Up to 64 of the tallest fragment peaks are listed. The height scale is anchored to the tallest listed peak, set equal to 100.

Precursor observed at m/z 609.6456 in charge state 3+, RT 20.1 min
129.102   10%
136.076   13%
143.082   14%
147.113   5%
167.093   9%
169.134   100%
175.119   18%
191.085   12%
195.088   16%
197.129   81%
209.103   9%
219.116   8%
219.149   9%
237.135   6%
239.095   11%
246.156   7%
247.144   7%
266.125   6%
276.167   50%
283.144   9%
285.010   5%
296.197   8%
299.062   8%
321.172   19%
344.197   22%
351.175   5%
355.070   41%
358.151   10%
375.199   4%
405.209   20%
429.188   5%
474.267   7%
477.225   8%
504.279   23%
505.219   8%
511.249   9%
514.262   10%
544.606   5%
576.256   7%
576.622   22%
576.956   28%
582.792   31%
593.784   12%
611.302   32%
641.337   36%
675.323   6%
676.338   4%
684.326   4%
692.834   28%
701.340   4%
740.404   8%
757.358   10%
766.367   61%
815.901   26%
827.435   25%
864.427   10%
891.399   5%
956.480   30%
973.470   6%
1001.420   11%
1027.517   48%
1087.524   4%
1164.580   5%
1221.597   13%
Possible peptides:
1. VPVFYGHAESVHVETR | firm, 99%
Molecular formula: C83H123N23O24 | Mass error: +2.1 ppm | Bonds covered: 15 of 15 | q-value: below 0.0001 | Source protein: Aspartate-semialdehyde dehydrogenase (asd, B6EIW4) | Precursor neutral mass: 1825.915 Da
Fragment ions:
- immonium Y, 136.076
- internal GH-CO, 167.093
- a2, 169.134
- y1, 175.119
- internal GH, 195.088
- b2, 197.129
- internal HA, 209.103
- internal VF-CO, 219.149
- internal VH, 237.135
- internal VF, 247.144
- internal GHA, 266.125
- y2, 276.167
- b3, 296.197
- y5^2, 321.172
- internal PVF, 344.197
- internal YGH, 358.151
- y3, 405.209
- internal YGHA, 429.188
- y4, 504.279
- internal FYGH, 505.219
- y13^3, 511.249
- y9^2, 514.262
- y15^3, 576.622
- y15^3+i, 576.956
- y10^2, 582.792
- y11^2, 611.302
- y5, 641.337
- y12-NH3^2, 684.326
- y12^2, 692.834
- internal PVFYGH, 701.340
- y6, 740.404
- y13-H2O^2, 757.358
- y13^2, 766.367
- y14^2, 815.901
- y7, 827.435
- y15^2, 864.427
- y8, 956.480
- y9, 1027.517
- b10, 1087.524
- y10, 1164.580
- y11, 1221.597

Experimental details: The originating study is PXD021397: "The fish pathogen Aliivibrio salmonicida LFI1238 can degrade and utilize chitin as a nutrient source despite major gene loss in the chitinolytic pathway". Sample: Aliivibrio salmonicida LFI1238. The sample: strain: LFI1238; medium: minimal medium with 1% beta-chitin as sole carbon source; time: mid-exponential phase. Digestion enzyme: trypsin. Peptides were fragmented with HCD and the spectra were recorded on Q Exactive.